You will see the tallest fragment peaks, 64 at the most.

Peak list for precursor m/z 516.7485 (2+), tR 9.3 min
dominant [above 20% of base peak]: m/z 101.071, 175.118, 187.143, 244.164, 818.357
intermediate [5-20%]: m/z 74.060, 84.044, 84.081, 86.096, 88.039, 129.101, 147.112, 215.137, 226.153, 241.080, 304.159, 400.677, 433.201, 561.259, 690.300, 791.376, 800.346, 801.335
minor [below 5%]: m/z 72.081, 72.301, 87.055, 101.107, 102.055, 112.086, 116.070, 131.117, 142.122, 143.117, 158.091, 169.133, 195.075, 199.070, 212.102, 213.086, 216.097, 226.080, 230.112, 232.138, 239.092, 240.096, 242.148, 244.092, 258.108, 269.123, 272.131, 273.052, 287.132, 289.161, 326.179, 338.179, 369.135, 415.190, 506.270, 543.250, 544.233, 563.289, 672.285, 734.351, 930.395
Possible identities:
1) TLQEQEER: 99%
Chemical formula: C41H69N13O18; Mass error: -5.7 ppm; Explained intensity: 63%; Bonds covered: 6 of 7; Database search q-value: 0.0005; Protein's organism: Nitrospira moscoviensis; Precursor neutral mass: 1031.482 Da; Residues the ladder does not order: T1-L2
Peak identities:
187.143 a_2
101.071 Imm-Q
818.357 y_6
175.118 y_1
690.300 y_5
86.096 Imm-L/I
400.677 y_6-H2O^2+
304.159 y_2
215.137 b_2
801.335 y_6-NH3
84.044 Imm-E-H2O
561.259 y_4
800.346 y_6-H2O
74.060 a_1
433.201 y_3
258.108 internal QE
240.096 internal QE-H2O
544.233 y_4-NH3
102.055 Imm-E
158.091 y_1-NH3
672.285 y_5-H2O
112.086 Imm-R-NH3
242.148 internal LQ
272.131 y_4-H2O^2+
230.112 internal QE-CO
287.132 y_2-NH3
543.250 y_4-H2O
415.190 y_3-H2O

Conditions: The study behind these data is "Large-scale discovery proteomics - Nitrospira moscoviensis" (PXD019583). Taxon: Nitrospira moscoviensis. The sample: run type: fraction series; strain: M-1; genome: NZ_CP011801.1; material: cells; medium: NOB mineral salts medium with nitrite; setting: membrane bioreactor, steady state; extract: soluble protein fraction, high pH reversed-phase fractionated; fraction: high pH fraction 1. Proteolysis was carried out with trypsin. Tandem mass spectra were obtained on Q Exactive.